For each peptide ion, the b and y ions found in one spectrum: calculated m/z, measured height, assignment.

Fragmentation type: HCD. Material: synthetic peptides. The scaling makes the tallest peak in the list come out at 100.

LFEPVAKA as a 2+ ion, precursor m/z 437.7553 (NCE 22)
218.150 (6) y2+
243.158 (2) y5++
261.160 (77) b2+
289.187 (9) y3+
307.679 (2) y6++
381.213 (4) y7++
388.255 (2) y4+
390.202 (28) b3+
393.231 (3) b7++
485.308 (96) y5+
586.324 (1) b5+
614.351 (100) y6+
657.361 (6) b6+
761.419 (38) y7+

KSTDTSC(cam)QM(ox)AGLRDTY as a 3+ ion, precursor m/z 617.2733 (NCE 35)
182.081 (100) y1+
216.134 (10) b2+
267.132 (1) b5++
283.129 (7) y2+
310.648 (4) b6++
317.182 (4) b3+
390.663 (6) b7++
432.209 (14) b4+
454.693 (7) b8++
471.721 (3) y8++
528.210 (14) b9++
533.257 (14) b5+
554.257 (25) y4+
620.289 (29) b6+
667.341 (23) y5+
724.362 (96) y6+
726.832 (1) b13++
780.319 (17) b7+
784.346 (4) b14++
795.400 (93) y7+
908.378 (19) b8+
942.435 (16) y8+
1070.494 (3) y9+

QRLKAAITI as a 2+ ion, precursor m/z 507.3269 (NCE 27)
132.102 (9) y1+
233.150 (96) y2+
285.167 (7) b2+
299.195 (2) b5++
334.714 (7) b6++
346.234 (5) y3+
391.256 (46) b7++
398.251 (5) b3+
441.780 (55) b8++
526.346 (13) b4+
597.383 (11) b5+
668.420 (33) b6+
729.487 (2) y7+
781.504 (100) b7+
882.552 (5) b8+

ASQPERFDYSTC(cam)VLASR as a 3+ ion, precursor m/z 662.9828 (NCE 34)
159.076 (5) b2+
175.119 (12) y1+
262.151 (5) y2+
287.135 (1) b3+
333.188 (17) y3+
353.189 (2) y6++
446.272 (34) y4+
545.341 (25) y5+
669.331 (2) b6+
705.371 (25) y6+
737.859 (6) y12++
802.380 (3) y13++
806.419 (14) y7+
850.907 (100) y14++
893.451 (11) y8+
906.915 (7) b16++
914.936 (5) y15++
931.427 (12) b8+
958.452 (2) y16++
1056.514 (12) y9+
1094.490 (4) b9+
1171.541 (2) y10+
1181.522 (3) b10+
1282.570 (2) b11+
1318.610 (2) y11+

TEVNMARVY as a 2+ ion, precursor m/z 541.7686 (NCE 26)
182.081 (10) y1+
231.098 (98) b2+
281.150 (5) y2+
330.166 (16) b3+
377.189 (2) y6++
401.697 (9) b7++
426.723 (9) y7++
437.251 (11) y3+
444.209 (6) b4+
451.232 (5) b8++
491.245 (1) y8++
508.288 (31) y4+
575.249 (4) b5+
639.328 (27) y5+
753.371 (83) y6+
802.388 (8) b7+
852.440 (100) y7+
901.456 (8) b8+
981.482 (4) y8+

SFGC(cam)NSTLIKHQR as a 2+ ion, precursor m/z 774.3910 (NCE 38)
175.119 (70) y1+
235.108 (47) b2+
292.129 (25) b3+
303.178 (53) y2+
440.236 (100) y3+
568.331 (100) y4+
657.341 (14) y11++
681.415 (63) y5+
794.500 (72) y6+
895.547 (51) y7+
982.579 (70) y8+
1096.622 (35) y9+
1256.653 (13) y10+
1313.674 (50) y11+

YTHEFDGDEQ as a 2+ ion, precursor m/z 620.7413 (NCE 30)
147.076 (100) y1+
276.119 (3) y2+
397.161 (4) b6++
402.177 (17) b3+
483.185 (8) b8++
531.220 (23) b4+
678.288 (12) b5+
793.315 (14) b6+
850.337 (7) b7+
965.364 (47) b8+
1077.412 (4) y9+
1094.406 (33) b9+

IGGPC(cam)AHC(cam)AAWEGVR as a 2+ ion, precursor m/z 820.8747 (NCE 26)
175.119 (14) y1+
331.209 (23) y3+
460.251 (9) y4+
543.251 (7) y9++
556.255 (13) b6+
646.331 (17) y5+
693.314 (30) b7+
707.311 (43) y12++
717.368 (15) y6+
735.822 (100) y13++
764.333 (60) y14++
788.405 (29) y7+
853.344 (12) b8+
924.381 (10) b9+
948.436 (47) y8+
995.419 (10) b10+
1085.495 (44) y9+
1156.532 (17) y10+
1181.498 (3) b11+
1310.541 (18) b12+
1466.630 (4) b14+

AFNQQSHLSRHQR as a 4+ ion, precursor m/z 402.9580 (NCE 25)
175.119 (3) y1+
219.113 (15) b2+
311.842 (2) y7+++
340.853 (4) y8+++
342.188 (6) y5++
383.539 (1) y9+++
398.730 (10) y6++
426.225 (10) y10+++
440.236 (1) y3+
464.240 (100) y11+++
467.260 (11) y7++
510.776 (37) y8++
513.263 (33) y12+++
574.805 (68) y9++
638.835 (24) y10++
695.856 (8) y11++